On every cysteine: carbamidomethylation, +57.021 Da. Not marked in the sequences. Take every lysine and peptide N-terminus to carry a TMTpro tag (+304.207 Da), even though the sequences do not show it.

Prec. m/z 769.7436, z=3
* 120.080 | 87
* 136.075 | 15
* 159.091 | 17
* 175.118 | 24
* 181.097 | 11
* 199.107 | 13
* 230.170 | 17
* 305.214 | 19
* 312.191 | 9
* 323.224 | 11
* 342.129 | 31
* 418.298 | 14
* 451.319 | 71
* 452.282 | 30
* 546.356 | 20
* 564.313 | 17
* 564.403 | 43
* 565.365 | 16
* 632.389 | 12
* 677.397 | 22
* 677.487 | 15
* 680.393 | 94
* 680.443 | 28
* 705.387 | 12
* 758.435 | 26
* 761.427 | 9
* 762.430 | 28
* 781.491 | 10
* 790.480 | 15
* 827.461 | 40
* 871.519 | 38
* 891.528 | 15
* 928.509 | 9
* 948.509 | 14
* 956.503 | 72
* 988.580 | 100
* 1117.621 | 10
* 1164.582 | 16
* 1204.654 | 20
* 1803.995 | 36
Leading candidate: FIDFEFSEPTIILFER - confident
Modified residues: only the fixed ones; Chemical formula: C105[13C]7H164N20[15N]2O30; Mass error: -3.0 ppm; Matched intensity: 56%; Cleavages seen: 13 of 15; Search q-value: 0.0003; From protein: Crystallin beta-gamma domain containing 1 (Crybg1, A0A0G2JG52); Species: Mus musculus; Neutral mass: 2306.209 Da
Assigned peaks:
y1+: 175.118
y4+: 564.313
y5+: 677.397
y6+: 790.480
y7+: 891.528
y8+: 988.580
y9+: 1117.621
y10+: 1204.654
b1+: 452.282
b2+: 565.365
b3+: 680.393
b4+: 827.461
b5+: 956.503
a5+: 928.509
int(PT-H2O): 181.097
int(PT): 199.107
int(PTI): 312.191
imm. F: 120.080
whole tag: 305.214

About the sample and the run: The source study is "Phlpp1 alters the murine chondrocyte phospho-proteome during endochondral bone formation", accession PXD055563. Biological source: Mus musculus. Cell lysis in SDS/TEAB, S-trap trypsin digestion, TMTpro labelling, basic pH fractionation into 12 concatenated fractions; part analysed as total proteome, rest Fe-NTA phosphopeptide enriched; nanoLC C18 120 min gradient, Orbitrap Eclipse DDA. Digestion enzyme: trypsin.